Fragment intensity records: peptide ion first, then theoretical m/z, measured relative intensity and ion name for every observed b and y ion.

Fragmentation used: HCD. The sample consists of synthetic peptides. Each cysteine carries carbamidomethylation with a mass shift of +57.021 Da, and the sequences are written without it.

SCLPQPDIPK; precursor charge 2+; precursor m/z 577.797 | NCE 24
147.1128	1	y1
244.1656	14	y2
248.0699	43	b2
357.2496	2	y3
361.1540	25	b3
397.7240	12	y7++
454.2660	10	y8++
458.2068	1	b4
472.2766	1	y4
534.2813	1	y9++
569.3293	14	y5
586.2654	3	b5
697.3879	2	y6
794.4407	100	y7
907.5247	21	y8
911.4291	8	b8

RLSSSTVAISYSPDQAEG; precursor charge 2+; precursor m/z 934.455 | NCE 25
205.0819	1	y2
270.1924	1	b2
276.1190	3	y3
404.1776	2	y4
531.2885	2	b5
616.2573	47	y6
632.3362	3	b6
703.2893	38	y7
731.4046	22	b7
796.8994	3	b15++
802.4418	16	b8
832.4179	20	b16++
866.3527	6	y8
896.9392	6	b17++
915.5258	100	b9
953.3847	42	y9
1002.5579	15	b10
1066.4688	8	y10
1137.5059	8	y11
1165.6212	36	b11
1252.6532	44	b12
1464.7329	1	b14
1592.7915	2	b15

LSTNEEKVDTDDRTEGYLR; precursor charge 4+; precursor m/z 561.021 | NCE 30
175.1190	10	y1
201.1234	21	b2
447.7432	6	y7++
505.2567	55	y8++
562.7702	3	y9++
566.2761	6	y14+++
609.2903	8	y15+++
613.2940	17	y10++
647.3046	24	y16+++
670.8075	18	y11++
674.2991	4	b6
680.9871	72	y17+++
709.9978	100	y18+++
720.3417	20	y12++
784.3892	15	y13++
848.9105	8	y14++
970.4532	5	y16++

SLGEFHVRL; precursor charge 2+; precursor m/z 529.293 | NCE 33
132.1019	1	y1
201.1234	19	b2
258.1448	11	b3
262.6688	5	y4++
288.2030	9	y2
336.2030	10	y5++
387.1874	3	b4
387.2714	12	y3
400.7243	2	y6++
429.2350	28	y7++
463.7458	2	b8++
485.7771	7	y8++
524.3303	23	y4
671.3987	31	y5
770.3832	1	b7
800.4413	10	y6
857.4628	100	y7
970.5469	1	y8

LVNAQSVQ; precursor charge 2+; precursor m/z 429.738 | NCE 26
147.0764	100	y1
213.1598	12	b2
246.1448	7	y2
327.2027	8	b3
333.1768	4	y3
398.2398	9	b4
461.2354	1	y4
526.2984	5	b5
613.3304	10	b6
712.3988	1	b7

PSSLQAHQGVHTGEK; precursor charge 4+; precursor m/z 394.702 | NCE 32
147.1128	52	y1
185.0921	29	b2
217.6159	2	y4++
272.1241	18	b3
276.1554	13	y2
286.1454	17	y5++
331.5018	7	y9+++
333.1768	51	y3
355.1808	5	y10+++
361.1850	5	b7++
364.1903	4	y7++
381.5282	4	b11+++
385.2082	14	b4
415.2108	1	b12+++
428.2196	8	y8++
434.2180	100	b13+++
434.2245	100	y4
435.5617	8	y12+++
453.7250	20	b9++
477.2321	2	b14+++
493.5831	2	y14+++
496.7491	71	y9++
503.2592	9	b10++
513.2667	8	b5
532.2676	44	y10++
571.2834	47	y5
571.7887	2	b11++
584.3038	7	b6
596.2969	25	y11++
652.8389	33	y12++
670.3519	9	y6
696.3549	19	y13++
721.3628	8	b7
727.3734	58	y7
855.4319	38	y8
906.4428	2	b9
992.4908	19	y9
1063.5280	13	y10

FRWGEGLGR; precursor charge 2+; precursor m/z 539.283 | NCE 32
175.1190	34	y1
232.1404	6	y2
304.1768	29	b2
345.2245	2	y3
367.1745	1	b6++
387.6983	3	y7++
402.2459	44	y4
452.2272	1	b8++
465.7488	14	y8++
490.2561	3	b3
547.2776	3	b4
588.3100	39	y6
676.3202	28	b5
733.3416	18	b6
774.3893	100	y7
846.4257	19	b7
903.4471	21	b8

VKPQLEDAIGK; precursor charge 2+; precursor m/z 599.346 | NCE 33
147.1128	19	y1
204.1343	22	y2
228.1707	15	b2
317.2183	5	y3
388.2554	8	y4
437.2375	3	y8++
485.7638	100	y9++
503.2824	9	y5
549.8113	15	y10++
632.3250	10	y6
745.4091	18	y7
873.4677	7	y8
970.5204	67	y9

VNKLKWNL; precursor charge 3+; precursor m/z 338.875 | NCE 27
132.1019	100	y1
214.1186	59	b2
246.1448	11	y2
342.2136	8	b3
385.2396	10	b6++
401.2527	11	y6++
442.2610	23	b7++
455.2976	24	b4
458.2742	49	y7++
560.3191	25	y4
673.4032	54	y5

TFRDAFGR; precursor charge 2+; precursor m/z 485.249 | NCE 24
175.1190	41	y1
232.1404	9	y2
249.1234	19	b2
361.1906	9	y6++
379.2088	8	y3
405.2245	18	b3
434.7249	12	y7++
450.2459	100	y4
520.2514	89	b4
565.2729	45	y5
591.2885	10	b5
738.3569	28	b6
795.3784	37	b7